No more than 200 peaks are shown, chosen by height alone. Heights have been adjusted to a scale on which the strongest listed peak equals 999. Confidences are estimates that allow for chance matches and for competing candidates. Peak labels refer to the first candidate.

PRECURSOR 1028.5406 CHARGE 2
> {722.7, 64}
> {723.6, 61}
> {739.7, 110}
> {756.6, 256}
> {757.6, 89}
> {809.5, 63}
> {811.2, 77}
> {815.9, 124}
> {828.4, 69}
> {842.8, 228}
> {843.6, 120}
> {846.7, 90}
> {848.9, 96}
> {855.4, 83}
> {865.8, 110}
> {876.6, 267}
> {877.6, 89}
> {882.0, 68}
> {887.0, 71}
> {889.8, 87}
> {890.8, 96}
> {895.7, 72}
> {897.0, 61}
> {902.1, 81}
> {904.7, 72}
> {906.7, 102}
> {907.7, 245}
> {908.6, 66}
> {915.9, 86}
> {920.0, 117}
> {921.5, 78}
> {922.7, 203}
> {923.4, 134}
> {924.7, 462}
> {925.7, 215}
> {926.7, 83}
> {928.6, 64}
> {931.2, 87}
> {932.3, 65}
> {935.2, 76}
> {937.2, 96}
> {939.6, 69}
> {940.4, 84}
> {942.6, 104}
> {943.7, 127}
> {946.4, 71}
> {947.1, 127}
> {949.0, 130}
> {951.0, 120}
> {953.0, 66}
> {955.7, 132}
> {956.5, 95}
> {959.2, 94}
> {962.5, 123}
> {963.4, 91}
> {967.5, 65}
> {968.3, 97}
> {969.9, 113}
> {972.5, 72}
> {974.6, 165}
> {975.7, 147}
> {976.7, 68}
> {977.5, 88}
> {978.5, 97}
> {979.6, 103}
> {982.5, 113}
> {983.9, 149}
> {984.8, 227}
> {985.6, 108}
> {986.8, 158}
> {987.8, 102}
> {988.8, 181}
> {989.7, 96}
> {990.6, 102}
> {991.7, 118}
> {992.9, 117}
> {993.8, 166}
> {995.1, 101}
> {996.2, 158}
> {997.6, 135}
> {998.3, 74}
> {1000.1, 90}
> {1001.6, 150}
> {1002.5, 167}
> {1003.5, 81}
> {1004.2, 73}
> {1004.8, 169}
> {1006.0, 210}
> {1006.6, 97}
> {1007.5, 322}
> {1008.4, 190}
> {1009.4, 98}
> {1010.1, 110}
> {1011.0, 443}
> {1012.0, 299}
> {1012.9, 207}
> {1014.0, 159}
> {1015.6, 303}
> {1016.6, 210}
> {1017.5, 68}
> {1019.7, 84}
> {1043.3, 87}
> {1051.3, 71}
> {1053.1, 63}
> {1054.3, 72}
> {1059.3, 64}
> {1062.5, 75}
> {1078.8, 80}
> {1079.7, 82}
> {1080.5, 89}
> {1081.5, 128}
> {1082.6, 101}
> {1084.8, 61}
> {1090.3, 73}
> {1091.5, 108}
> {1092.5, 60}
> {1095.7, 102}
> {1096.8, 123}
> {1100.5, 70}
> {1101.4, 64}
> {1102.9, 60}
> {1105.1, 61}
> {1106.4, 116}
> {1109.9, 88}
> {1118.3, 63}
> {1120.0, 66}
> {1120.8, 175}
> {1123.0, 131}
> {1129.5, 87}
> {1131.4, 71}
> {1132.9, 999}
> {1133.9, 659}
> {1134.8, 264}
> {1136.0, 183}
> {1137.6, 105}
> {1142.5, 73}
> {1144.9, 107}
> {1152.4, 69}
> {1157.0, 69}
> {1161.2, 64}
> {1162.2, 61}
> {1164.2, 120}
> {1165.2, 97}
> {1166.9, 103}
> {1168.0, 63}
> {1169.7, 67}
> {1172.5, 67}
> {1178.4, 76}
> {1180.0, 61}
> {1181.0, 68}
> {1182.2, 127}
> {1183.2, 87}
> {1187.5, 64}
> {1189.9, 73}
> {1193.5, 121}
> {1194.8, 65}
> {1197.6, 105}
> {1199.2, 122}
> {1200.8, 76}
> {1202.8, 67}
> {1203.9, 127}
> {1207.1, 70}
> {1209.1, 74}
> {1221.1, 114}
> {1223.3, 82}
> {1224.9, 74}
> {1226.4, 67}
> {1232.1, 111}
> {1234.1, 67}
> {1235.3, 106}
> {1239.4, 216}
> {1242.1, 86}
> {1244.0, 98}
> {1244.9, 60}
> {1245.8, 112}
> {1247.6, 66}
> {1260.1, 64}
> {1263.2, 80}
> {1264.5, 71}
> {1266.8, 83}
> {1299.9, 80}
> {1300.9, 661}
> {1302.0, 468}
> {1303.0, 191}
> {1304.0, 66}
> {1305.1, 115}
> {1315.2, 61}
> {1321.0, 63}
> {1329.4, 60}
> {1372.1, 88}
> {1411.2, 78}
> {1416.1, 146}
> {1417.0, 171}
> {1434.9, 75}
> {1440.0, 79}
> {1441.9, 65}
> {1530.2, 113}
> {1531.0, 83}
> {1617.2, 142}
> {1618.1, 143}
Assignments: b7-NH3 at 739.7; b7 at 756.6; b7 M+1 at 757.6; b9-H2O at 906.7; b9 at 924.7; b9 M+1 at 925.7; p-H2O++ at 1019.7; b11 at 1078.8; y10 at 1132.9; y10 M+1 at 1133.9; y11 at 1203.9; y12 at 1300.9; y12 M+1 at 1302.0
Proposed peptide: VLNISNDPAPGYNIEQLAK (prob. 99%)
Mods: none
Calculated monoisotopic mass: 2055.0637 Da
Error: +1.4 ppm
Matched intensity: 18%

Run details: Source organism: Selaginella moellendorffii. Digestion was done with trypsin. Acquisition instrument: Orbitrap Fusion Lumos. Fragment tolerance: 0.5 m/z.